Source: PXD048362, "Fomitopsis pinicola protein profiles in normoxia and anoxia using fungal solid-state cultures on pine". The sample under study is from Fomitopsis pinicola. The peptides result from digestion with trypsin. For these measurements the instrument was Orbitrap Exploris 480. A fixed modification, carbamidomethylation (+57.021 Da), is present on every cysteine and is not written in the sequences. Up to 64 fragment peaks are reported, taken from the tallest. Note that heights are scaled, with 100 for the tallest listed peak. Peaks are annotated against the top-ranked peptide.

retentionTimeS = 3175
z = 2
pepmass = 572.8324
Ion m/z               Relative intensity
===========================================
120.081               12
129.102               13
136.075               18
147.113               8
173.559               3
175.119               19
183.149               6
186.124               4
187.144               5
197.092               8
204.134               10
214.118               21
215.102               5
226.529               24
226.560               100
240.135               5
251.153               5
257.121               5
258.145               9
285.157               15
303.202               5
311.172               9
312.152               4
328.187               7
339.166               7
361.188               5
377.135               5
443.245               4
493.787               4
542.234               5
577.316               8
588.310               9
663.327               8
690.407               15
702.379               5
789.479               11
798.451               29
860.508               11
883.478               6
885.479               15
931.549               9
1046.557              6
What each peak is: y1 = 147.113, y5 = 577.316, y6 = 690.407, y7 = 789.479, y8 = 860.508, y9 = 931.549, b2 = 214.118, b3 = 285.157, y1-H2O = 129.102, b2-NH3 = 197.092, b4-NH3 = 339.166, a2 = 186.124
Possible identities:
1) VNAAVLSEITK, probability 95%
2) VNAAVLSELTK, probability 5%
I/L variants: identical fragment masses.
Modified residues: none
Elemental formula: C50H89N13O17
Error: +0.3 ppm
Matched intensity: 27%
Bonds covered: 6 of 10
Order not shown by the fragments: V1-N2, S7-T10
Looks chimeric with: SGLSPINLADR (2+, m/z 571.81): y1 = 175.119, b3 = 258.145, y5 = 588.310, y7 = 798.451, y8 = 885.479